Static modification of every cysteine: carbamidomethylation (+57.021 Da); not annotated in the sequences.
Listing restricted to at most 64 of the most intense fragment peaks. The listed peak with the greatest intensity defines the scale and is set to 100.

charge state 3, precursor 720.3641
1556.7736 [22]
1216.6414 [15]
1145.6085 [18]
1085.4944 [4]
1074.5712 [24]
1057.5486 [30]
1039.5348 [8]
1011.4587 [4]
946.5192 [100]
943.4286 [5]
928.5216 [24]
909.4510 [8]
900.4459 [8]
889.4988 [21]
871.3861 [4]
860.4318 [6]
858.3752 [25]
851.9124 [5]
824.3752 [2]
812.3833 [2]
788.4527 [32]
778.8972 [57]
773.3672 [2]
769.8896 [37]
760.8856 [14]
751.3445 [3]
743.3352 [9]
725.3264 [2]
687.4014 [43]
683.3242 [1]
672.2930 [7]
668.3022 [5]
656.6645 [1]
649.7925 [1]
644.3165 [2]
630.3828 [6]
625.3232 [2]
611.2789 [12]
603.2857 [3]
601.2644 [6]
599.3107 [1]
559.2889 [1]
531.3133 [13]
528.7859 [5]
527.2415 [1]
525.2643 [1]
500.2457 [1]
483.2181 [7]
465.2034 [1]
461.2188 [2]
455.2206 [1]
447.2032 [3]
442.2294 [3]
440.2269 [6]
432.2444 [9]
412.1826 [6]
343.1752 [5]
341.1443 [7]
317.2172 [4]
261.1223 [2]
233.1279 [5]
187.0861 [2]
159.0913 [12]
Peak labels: 946.5192 [y10], 778.8972 [y17++], 687.4014 [y7], 769.8896 [y17-H2O++], 788.4527 [y8], 1057.5486 [y11-NH3], 1074.5712 [y11], 928.5216 [y10-H2O], 1556.7736 [y17], 889.4988 [y9], 1145.6085 [y12], 1216.6414 [y13], 531.3133 [y5], 159.0913 [immonium W], 432.2444 [y4], 900.4459 [y19-NH3++], 341.1443 [int PGGE], 483.2181 [int PGGEAA], 412.1826 [int PGGEA], 860.4318 [y18++], 630.3828 [y6], 440.2269 [b4], 233.1279 [int PY-CO], 528.7859 [y11-H2O++], 851.9124 [y18-NH3++], 943.4286 [b9], 343.1752 [b3], 1085.4944 [b11], 317.2172 [y3], 447.2032 [int WPY], 603.2857 [b5], 261.1223 [int PY]
Top hit: GVWPYPGGEAAQGTTGVVDAVK
Estimated probability: 99%
Modified residues: none | Elemental formula: C97H147N25O31 | Monoisotopic mass: 2158.0695 Da | Precursor mass error: +0.5 ppm | Share of listed intensity explained: 80% | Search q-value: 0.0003 | Species: Clavibacter nebraskensis | Order not fixed by the main ion series: G1-W3, P6-E9, A20-K22

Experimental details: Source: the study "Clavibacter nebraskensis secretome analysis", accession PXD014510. Sample from Clavibacter nebraskensis NCPPB 2581. Sample conditions: material: bacterial secretome; strain: DOAB232 (weakly aggressive); medium: tomato xylem sap (non-host). The proteins were cleaved with trypsin. Spectrometer: Q Exactive.